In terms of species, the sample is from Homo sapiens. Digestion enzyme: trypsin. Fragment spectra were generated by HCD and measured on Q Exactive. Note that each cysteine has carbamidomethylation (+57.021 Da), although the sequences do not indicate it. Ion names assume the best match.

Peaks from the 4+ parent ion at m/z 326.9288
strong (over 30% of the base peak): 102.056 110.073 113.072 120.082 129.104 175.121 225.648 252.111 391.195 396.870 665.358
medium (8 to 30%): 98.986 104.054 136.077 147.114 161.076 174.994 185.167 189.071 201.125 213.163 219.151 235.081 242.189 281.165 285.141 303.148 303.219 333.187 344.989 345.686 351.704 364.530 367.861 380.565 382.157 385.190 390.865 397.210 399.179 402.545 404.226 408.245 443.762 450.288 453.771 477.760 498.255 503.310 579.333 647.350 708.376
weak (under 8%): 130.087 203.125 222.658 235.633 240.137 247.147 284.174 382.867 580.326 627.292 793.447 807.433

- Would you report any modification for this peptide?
  Negative.

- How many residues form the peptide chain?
  It contains 10 residues.

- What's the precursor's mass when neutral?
  1303.686 Da; that is (m/z − 1.00728) times 4.

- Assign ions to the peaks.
  102.056 [imm(E)] | 110.073 [imm(H)] | 120.082 [imm(F)] | 175.121 [y1+] | 225.648 [y3++] | 281.165 [y4-H2O++] | 303.219 [y2+] | 345.686 [y5-H2O++] | 364.530 [y8+++] | 402.545 [y9+++] | 404.226 [y6++] | 450.288 [y3+] | 477.760 [y7++] | 498.255 [b4+] | 579.333 [y4+] | 708.376 [y5+]

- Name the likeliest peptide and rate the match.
  VNHFVEEFKR
Confidence in the match: secure, 99%

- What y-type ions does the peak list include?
  y1, y2, y3, y4, y5, y6, y7, y8 and y9.

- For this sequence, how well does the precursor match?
  The error is +14.4 ppm, given a calculated m/z of 326.9241.

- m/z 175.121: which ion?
  It is y1+ at m/z 175.121: the last residue (R), charge 1+.